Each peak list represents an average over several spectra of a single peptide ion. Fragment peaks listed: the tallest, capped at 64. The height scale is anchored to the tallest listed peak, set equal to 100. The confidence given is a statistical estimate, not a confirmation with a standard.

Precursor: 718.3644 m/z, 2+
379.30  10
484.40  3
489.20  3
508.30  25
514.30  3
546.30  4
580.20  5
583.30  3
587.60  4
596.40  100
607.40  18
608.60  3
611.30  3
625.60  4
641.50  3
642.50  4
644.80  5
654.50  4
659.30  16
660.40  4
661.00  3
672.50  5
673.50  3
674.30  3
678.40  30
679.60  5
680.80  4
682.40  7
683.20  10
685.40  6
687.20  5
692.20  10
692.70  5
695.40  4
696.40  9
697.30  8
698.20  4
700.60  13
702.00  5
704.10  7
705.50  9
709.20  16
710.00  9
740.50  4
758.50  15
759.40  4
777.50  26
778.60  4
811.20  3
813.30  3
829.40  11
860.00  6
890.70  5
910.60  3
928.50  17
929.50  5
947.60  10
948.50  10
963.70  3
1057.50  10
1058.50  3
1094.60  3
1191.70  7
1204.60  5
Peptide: DEPFGLVAVEFGR 0.99
PTMs: none
Matched intensity: 63%
Residues whose order the peaks leave open: D1-E2, G12-R13
Matched peaks: [(379.30, "y3 +FGR"), (508.30, "y4 +E"), (607.40, "y5 +V"), (678.40, "y6 +A"), (777.50, "y7 +V"), (890.70, "y8 +L"), (947.60, "y9 +G"), (1094.60, "y10 +F"), (1191.70, "y11 +P"), (596.40, "y11^2"), (489.20, "b4"), (546.30, "b5 +G"), (659.30, "b6 +L"), (758.50, "b7 +V"), (829.40, "b8 +A"), (928.50, "b9 +V"), (1057.50, "b10 +E"), (1204.60, "b11 +F"), (740.50, "b7-18"), (910.60, "b9-18"), (709.20, "p-18^2"), (608.60, "y5+i"), (679.60, "y6+i"), (778.60, "y7+i"), (1058.50, "b10+i")]

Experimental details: Species sampled: Schizosaccharomyces pombe. How were the ions fragmented? By CID. Fragment m/z values are accurate only to about 0.5.